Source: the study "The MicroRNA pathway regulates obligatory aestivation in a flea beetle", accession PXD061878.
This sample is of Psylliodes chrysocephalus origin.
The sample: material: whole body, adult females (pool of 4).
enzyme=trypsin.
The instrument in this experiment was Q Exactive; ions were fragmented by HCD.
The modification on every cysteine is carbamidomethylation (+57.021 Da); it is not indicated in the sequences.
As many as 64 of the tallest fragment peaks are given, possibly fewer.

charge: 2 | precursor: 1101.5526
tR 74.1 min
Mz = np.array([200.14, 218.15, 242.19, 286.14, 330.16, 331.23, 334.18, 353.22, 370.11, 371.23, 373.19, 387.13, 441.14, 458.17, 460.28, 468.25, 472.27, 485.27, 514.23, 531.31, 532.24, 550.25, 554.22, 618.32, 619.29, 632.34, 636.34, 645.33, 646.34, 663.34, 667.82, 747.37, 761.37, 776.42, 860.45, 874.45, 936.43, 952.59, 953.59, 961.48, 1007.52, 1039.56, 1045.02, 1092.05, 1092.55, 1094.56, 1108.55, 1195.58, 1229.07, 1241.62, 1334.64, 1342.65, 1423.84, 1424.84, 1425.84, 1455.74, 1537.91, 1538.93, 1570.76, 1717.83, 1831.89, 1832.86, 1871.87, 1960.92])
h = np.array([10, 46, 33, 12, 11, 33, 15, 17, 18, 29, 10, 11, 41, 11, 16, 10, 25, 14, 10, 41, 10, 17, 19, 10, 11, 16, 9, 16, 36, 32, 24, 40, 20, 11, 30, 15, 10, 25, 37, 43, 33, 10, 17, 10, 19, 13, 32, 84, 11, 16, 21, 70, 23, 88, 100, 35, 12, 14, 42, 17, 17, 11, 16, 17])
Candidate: LKENFDLFSFSLDDAEIAK (confident, 99%)
Elemental formula: C101H152N22O33; Calculated mass: 2201.0892 Da; Mass error: +0.6 ppm; Intensity explained: 57%; Bond coverage: 17 of 18; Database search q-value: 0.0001; Source protein: NADP-dependent oxidoreductase domain-containing protein (PSYICH_LOCUS2771, A0A9P0CIH6); Taxon: Psylliodes chrysocephalus; Residues the ladder does not order: A18-K19
Peak identities:
| m/z | ion |
|---|---|
| 200.14 | y2-H2O |
| 218.15 | y2 |
| 242.19 | b2 |
| 331.23 | y3 |
| 353.22 | b3-H2O |
| 371.23 | b3 |
| 460.28 | y4 |
| 468.25 | b4-NH3 |
| 485.27 | b4 |
| 531.31 | y5 |
| 632.34 | b5 |
| 646.34 | y6 |
| 747.37 | b6 |
| 761.37 | y7 |
| 860.45 | b7 |
| 874.45 | y8 |
| 936.43 | b16^2+ |
| 961.48 | y9 |
| 1007.52 | b8 |
| 1045.02 | y18^2+ |
| 1092.55 | parent-H2O^2+ |
| 1094.56 | b9 |
| 1108.55 | y10 |
| 1195.58 | y11 |
| 1241.62 | b10 |
| 1342.65 | y12 |
| 1455.74 | y13 |
| 1570.76 | y14 |
| 1717.83 | y15 |
| 1831.89 | y16 |
| 1871.87 | b16 |
| 1960.92 | y17 |
Probable second peptide in the scan: GYLTDIIPFQVPGVVKPVEK [z=2] - b3 334.18, b5 550.25, b6 663.34, b7 776.42, y9 952.59, y13 1423.84